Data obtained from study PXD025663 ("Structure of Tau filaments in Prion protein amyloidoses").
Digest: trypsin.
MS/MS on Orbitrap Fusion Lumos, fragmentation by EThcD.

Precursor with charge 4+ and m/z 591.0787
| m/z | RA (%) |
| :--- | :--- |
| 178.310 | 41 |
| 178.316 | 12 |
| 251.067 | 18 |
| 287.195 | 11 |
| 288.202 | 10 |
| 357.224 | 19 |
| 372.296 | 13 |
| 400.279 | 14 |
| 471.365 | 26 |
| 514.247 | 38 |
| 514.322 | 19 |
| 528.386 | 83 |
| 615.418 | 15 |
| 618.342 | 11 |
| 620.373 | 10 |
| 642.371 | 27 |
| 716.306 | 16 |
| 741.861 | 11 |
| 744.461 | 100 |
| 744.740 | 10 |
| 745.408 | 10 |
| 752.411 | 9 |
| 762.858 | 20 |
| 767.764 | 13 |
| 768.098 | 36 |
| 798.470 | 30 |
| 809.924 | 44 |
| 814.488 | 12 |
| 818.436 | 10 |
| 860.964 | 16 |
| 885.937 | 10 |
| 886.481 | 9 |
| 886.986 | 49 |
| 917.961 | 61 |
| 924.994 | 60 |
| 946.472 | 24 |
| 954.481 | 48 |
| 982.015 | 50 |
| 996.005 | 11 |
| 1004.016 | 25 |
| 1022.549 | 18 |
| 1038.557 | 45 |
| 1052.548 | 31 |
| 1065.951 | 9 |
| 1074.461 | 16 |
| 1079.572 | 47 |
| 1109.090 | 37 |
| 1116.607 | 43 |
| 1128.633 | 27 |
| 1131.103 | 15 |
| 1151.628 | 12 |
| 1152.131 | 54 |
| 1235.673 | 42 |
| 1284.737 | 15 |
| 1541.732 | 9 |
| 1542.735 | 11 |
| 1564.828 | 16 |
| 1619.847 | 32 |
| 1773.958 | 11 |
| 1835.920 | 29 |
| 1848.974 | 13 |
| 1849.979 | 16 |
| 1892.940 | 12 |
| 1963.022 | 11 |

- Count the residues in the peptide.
  21 residues in total.

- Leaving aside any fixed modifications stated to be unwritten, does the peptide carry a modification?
  None to report.

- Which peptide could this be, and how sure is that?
  KLLVGSEDYGRDLTGVQNLRK, 0.99

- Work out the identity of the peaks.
  814.49 = y7, 954.48 = y17(2+), 1004.02 = y18(2+), 287.20 = z2, 400.28 = z3, 514.32 = z4, 798.47 = z7, 752.41 = z13(2+), 809.92 = z14(2+), 917.96 = z16(2+), 946.47 = z17(2+), 996.01 = z18(2+), 1052.55 = z19(2+), 1109.09 = z20(2+), 372.30 = c3, 471.37 = c4, 528.39 = c5, 615.42 = c6, 744.46 = c7, 1022.55 = c9, 1079.57 = c10, 1235.67 = c11, 618.34 = c11(2+), 1564.83 = c14, 860.96 = c16(2+), 1848.97 = c17, 924.99 = c17(2+), 1963.02 = c18, 982.02 = c18(2+), 1038.56 = c19(2+), 1116.61 = c20(2+), 744.74 = c20(3+), 288.20 = z2+H, 1128.63 = z10+H, 1284.74 = z11+H, 1619.85 = z14+H, 1835.92 = z16+H, 1892.94 = z17+H, 1849.98 = c17 13C

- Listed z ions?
  z2, z3, z4, z7, z13, z14, z16, z17, z18, z19 and z20.

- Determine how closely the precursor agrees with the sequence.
  Error in ppm: +1.9 (calculated m/z 591.0776).

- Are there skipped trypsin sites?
  3, C-terminal to K1, R11 and R20.

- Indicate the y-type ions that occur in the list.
  y7, y17 and y18.